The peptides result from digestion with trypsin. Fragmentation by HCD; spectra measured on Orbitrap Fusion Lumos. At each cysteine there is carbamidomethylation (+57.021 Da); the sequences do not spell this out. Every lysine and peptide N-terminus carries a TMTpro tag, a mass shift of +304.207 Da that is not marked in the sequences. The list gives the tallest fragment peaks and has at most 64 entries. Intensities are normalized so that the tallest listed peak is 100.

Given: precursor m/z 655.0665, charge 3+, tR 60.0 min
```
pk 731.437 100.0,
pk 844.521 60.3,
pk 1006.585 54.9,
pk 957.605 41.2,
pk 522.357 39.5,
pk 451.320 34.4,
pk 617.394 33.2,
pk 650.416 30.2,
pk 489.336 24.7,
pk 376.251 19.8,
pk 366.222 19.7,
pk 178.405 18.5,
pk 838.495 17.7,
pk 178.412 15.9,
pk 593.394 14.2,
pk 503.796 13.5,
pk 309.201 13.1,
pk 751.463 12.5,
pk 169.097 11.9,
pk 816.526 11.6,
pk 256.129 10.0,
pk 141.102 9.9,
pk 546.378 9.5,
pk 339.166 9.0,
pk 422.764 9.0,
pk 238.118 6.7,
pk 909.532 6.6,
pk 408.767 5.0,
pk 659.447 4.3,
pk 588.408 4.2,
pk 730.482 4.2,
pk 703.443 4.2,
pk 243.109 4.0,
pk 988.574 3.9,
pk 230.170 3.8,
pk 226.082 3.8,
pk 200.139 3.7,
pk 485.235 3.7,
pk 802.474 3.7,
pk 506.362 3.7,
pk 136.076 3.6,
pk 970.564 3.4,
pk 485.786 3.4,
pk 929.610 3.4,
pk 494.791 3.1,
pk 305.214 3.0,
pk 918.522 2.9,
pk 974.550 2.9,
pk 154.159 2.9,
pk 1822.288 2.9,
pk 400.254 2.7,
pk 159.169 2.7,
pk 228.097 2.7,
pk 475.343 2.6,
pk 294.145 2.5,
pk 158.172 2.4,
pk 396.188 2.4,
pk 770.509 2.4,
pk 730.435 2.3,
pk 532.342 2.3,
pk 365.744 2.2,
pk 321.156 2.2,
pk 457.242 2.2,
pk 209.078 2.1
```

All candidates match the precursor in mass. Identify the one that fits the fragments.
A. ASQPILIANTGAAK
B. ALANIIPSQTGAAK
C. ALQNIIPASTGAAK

C
Matched b and y ions: 6 for A, 7 for B and 15 for C.

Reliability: almost certain, 99%
Marked peaks:
141.10  internal PA-CO
169.10  internal PA
238.12  internal PAS-H2O
243.11  internal QN
256.13  internal PAS
305.21  tag ion
376.25  b1
451.32  y1
485.24  internal PASTGA
489.34  b2
494.79  y8-H2O²⁺
503.80  y8²⁺
522.36  y2
593.39  y3
617.39  b3
650.42  y4
703.44  a4
731.44  b4
751.46  y5
816.53  a5
838.50  y6
844.52  b5
909.53  y7
929.61  a6
957.61  b6
988.57  y8-H2O
1006.59  y8